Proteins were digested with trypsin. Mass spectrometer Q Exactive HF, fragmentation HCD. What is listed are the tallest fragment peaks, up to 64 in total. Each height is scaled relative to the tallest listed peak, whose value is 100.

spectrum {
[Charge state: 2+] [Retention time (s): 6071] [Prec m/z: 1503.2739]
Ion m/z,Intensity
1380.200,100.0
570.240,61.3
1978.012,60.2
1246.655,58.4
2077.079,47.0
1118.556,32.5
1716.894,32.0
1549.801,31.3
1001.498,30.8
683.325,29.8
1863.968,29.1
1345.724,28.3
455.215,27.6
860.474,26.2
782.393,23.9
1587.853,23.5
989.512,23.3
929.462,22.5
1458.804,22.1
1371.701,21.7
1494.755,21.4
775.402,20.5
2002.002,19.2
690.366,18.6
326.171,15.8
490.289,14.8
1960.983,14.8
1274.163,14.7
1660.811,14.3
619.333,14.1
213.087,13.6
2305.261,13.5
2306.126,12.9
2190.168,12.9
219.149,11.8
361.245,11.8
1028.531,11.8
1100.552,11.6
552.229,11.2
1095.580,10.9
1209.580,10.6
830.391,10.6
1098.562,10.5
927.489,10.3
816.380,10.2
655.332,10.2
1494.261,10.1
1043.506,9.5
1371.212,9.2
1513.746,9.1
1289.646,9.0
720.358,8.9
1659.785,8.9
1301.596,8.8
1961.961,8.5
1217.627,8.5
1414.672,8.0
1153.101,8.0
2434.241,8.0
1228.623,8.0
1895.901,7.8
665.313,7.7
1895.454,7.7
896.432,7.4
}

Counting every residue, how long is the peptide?
It contains 26 residues.

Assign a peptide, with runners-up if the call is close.
FVPDLEDIVNFEELVKEEGLAEETLK [0.99]

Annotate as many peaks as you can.
int PD 213.087; a2 219.149; int PDL 326.171; y3 361.245; int PDLE 455.215; y4 490.289; int PDLED 570.240; y5 619.333; int PDLEDI 683.325; y6 690.366; b7 816.380; y8 860.474; b8 929.462; y9 989.512; b9 1028.531; y19^2 1095.580; y10-H2O 1100.552; y10 1118.556; y20^2 1153.101; y21^2 1217.627; y11 1246.655; y22^2 1274.163; b11 1289.646; y12 1345.724; y24-H2O^2 1371.212; y24-NH3^2 1371.701; y24^2 1380.200; y13 1458.804; precursor-H2O^2 1494.261; precursor-NH3^2 1494.755; y14 1587.853; b14 1660.811; y15 1716.894; y16 1863.968; y17-NH3 1960.983; y17 1978.012; y18 2077.079; y19 2190.168; y21 2434.241

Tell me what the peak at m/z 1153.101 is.
The ion observed at m/z 1153.101 is y20^2. It represents the last 20 residues (DIVNFEELVKEEGLAEETLK), charge 2+.

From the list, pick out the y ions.
y3, y4, y5, y6, y8, y9, y10, y11, y12, y13, y14, y15, y16, y17, y18, y19, y20, y21, y22 and y24.

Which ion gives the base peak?
m/z 1380.200: y24^2, the last 24 residues (PDLEDIVNFEELVKEEGLAEETLK), charge 2+.

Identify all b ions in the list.
b7, b8, b9, b11 and b14.